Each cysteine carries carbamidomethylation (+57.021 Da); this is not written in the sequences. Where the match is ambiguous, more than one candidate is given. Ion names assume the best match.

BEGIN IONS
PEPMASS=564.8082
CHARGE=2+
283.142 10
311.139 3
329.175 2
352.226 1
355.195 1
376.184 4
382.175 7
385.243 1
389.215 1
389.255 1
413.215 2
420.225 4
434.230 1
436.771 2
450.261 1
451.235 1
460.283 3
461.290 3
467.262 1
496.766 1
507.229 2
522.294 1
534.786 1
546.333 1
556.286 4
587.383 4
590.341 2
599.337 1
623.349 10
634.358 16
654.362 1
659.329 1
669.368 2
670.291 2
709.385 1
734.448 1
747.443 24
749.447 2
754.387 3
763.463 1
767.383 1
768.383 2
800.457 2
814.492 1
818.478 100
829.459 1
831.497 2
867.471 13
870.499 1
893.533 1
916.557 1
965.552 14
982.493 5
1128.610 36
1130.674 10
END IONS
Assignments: 420.225 y3, 634.358 y4, 747.443 y5, 818.478 y6, 965.552 y7, 311.139 b2, 382.175 b3, 709.385 b5, 355.195 b5(2+), 982.493 b7, 283.142 a2, 556.286 precursor-NH3(2+), 1128.610 precursor
Matches:
#1 YFAIK(hib)CLK | fairly confident
Chemical formula: C54H85N11O13S | Cleavages seen: 6 of 7 | Source protein: Protein kinase C delta type (Prkcd, P28867) | Protein positions: 372-379 | Organism: Mus musculus | Neutral mass: 1127.602 Da | Stretches of unproven order: C6-L7

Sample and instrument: Source organism: Mus musculus. The study asks whether protein lactylation drives the transition from acute kidney injury to chronic kidney disease in mice. Severe and moderate ischemic AKI models (35 or 25 min bilateral renal ischemia) were compared, and the lactylome of kidney tissue was profiled over time after injury. Recorded for this sample: material: kidney. The digest was prepared with trypsin. Data acquired on timsTOF Pro. Fragment peaks have been charge-reduced to 1+ wherever their charge could be determined.